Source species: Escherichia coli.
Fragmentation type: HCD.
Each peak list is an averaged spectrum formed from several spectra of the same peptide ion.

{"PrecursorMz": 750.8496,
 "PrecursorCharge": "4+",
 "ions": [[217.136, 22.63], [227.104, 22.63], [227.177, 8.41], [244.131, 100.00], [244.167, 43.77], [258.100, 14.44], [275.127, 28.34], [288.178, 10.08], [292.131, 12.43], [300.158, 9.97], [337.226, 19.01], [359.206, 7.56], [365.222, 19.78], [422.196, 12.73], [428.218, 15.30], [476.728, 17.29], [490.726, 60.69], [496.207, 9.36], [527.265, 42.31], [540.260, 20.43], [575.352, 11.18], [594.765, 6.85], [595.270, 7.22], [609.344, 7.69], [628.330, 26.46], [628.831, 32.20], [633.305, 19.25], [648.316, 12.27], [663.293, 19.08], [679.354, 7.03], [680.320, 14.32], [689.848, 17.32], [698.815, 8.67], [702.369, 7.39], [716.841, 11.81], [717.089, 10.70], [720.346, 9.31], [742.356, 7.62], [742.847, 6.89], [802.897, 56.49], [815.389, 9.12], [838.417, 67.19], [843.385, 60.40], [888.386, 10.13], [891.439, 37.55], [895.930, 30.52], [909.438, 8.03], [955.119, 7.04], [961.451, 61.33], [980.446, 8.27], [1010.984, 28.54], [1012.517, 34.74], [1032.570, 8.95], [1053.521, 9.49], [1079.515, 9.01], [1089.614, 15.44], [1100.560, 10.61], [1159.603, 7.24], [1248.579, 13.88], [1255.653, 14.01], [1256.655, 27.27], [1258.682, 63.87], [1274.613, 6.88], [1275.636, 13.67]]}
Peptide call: HHEYLYHVMDAPEIPDAEYDRLMR (secure, 99%)
PTMs: none
Formula: C133H194N36O40S2
Backbone bonds with an ion: 13 of 23
Protein: DNA ligase (ligA, P15042)
Residues the ladder does not order: E3-L5, P12-E13, P15-D16, A17-D20, R21-R24
Peaks accounted for: int. PE at 227.10, b2 at 275.13, y4++ at 288.18, b6++ at 422.20, b7++ at 490.73, y8++ at 527.27, b8++ at 540.26, y4 at 575.35, y10++ at 633.31, b10++ at 663.29, b5 at 680.32, y11++ at 689.85, b11++ at 698.82, y13++ at 802.90, a6 at 815.39, y14++ at 838.42, b6 at 843.39, y15++ at 895.93, y22+++ at 909.44, y23+++ at 955.12, y16++ at 961.45, b7 at 980.45, y17++ at 1010.98, y8 at 1053.52, b8 at 1079.52, y10-NH3 at 1248.58